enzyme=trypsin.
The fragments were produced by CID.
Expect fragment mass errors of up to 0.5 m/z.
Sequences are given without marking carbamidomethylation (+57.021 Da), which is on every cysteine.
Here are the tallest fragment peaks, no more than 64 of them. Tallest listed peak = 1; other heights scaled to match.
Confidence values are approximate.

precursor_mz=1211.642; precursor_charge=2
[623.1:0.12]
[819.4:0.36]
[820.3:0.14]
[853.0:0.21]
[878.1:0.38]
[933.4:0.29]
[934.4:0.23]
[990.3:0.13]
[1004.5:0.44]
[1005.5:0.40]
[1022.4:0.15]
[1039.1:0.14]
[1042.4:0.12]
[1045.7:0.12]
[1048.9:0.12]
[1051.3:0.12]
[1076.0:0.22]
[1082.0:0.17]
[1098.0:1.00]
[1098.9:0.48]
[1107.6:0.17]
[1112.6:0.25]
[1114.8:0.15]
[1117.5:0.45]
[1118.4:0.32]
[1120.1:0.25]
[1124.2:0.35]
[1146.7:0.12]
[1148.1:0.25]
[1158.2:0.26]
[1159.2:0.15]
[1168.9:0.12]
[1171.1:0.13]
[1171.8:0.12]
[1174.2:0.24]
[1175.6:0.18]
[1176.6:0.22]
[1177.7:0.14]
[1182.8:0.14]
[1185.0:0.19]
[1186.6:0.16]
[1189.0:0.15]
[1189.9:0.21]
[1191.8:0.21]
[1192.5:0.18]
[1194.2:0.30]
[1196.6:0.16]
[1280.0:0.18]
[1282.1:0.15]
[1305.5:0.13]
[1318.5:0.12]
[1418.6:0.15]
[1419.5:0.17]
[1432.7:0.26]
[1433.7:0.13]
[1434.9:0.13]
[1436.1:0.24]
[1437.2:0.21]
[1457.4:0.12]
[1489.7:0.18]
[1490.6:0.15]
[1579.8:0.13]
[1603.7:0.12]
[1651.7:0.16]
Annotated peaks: no assignments
Candidate: unassigned